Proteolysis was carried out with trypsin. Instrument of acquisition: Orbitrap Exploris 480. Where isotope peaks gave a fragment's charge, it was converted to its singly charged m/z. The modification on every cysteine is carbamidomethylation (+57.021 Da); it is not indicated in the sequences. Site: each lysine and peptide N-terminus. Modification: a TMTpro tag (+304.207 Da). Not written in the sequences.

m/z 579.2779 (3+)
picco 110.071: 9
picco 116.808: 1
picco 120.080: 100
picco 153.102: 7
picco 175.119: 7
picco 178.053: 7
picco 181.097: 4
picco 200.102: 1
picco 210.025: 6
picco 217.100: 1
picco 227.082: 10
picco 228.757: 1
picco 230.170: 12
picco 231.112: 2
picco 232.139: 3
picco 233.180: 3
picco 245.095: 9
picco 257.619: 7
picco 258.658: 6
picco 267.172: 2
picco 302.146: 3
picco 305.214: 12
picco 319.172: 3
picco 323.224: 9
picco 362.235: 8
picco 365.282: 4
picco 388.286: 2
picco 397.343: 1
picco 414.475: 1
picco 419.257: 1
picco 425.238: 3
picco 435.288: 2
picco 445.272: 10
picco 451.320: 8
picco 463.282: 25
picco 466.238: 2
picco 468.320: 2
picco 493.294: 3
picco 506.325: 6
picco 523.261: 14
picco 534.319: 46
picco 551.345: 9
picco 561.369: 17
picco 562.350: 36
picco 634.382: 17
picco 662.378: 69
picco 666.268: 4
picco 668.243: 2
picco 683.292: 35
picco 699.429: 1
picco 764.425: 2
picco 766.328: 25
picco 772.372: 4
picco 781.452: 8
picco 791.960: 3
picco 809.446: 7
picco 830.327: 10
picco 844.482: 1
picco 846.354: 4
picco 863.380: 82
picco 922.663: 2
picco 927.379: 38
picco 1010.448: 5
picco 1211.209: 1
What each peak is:
m/z 175.119: y1
m/z 232.139: y2
m/z 319.172: y3
m/z 466.238: y4
m/z 523.261: y5
m/z 683.292: y6
m/z 830.327: y7
m/z 927.379: y8
m/z 362.235: b1
m/z 463.282: b2
m/z 534.319: b3
m/z 662.378: b4
m/z 809.446: b5
m/z 302.146: y3-NH3
m/z 666.268: y6-NH3
m/z 766.328: y7-CH4SO
m/z 863.380: y8-CH4SO
m/z 1010.448: y9-CH4SO
m/z 445.272: b2-H2O
m/z 435.288: a2
m/z 506.325: a3
m/z 634.382: a4
m/z 781.452: a5
m/z 200.102: internal AQ
m/z 217.100: internal PM(ox)-CO
m/z 245.095: internal PM(ox)
m/z 120.080: imm(F)
m/z 305.214: cleaved tag
ID: GTAQFPM(ox)CGFSGR, probability 99%
PTMs: oxidation on M7 | Monoisotopic mass: 1734.8143 Da | Explained intensity: 74% | Measured neutral mass: 1734.812 Da | Order taken from the database: none